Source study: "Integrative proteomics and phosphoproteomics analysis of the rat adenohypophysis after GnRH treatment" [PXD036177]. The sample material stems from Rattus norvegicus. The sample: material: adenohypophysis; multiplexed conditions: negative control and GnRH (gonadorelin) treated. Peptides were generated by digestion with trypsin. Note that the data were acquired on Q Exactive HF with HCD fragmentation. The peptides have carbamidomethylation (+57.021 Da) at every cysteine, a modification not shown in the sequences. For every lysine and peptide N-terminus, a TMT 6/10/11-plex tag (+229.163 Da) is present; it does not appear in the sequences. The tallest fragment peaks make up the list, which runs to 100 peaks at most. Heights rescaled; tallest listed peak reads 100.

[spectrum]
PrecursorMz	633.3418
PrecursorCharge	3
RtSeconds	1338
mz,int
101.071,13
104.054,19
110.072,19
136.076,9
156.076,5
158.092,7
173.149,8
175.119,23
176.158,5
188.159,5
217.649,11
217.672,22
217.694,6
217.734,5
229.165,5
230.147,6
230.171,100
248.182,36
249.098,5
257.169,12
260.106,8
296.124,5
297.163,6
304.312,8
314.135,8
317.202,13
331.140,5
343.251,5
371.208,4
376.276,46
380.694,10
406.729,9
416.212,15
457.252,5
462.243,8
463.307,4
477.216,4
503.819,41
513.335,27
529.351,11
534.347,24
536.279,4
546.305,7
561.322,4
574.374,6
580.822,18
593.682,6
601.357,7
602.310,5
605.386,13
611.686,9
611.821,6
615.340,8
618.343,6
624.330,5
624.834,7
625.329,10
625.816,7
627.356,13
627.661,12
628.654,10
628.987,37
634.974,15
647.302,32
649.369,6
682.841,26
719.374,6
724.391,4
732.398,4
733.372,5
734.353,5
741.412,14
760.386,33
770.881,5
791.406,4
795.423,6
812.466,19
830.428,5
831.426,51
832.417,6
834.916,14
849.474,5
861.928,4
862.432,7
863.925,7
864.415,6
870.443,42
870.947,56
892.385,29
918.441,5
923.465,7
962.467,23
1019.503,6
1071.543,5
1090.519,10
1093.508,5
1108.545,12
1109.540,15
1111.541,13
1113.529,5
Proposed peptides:
#1 SCWNDKDASK 99%
Formula: C73[13C]12H135N18[15N]3O25S; Theoretical neutral mass: 1896.9972 Da; Mass error: +3.3 ppm; Matched intensity: 25%; Bonds covered: 8 of 9; Taxon: Rattus norvegicus; Measured neutral mass: 1897.004 Da; Residues the ladder does not order: C2-W3
Interpreted peaks: 230.17 (tag ion); 317.20 (b1); 376.28 (y1); 463.31 (y2); 503.82 (y5++); 534.35 (y3); 561.32 (y6++); 618.34 (y7++); 625.33 (b6++); 627.66 (parent-NH3+++); 649.37 (y4); 682.84 (b7++); 791.41 (y9++); 892.39 (b5)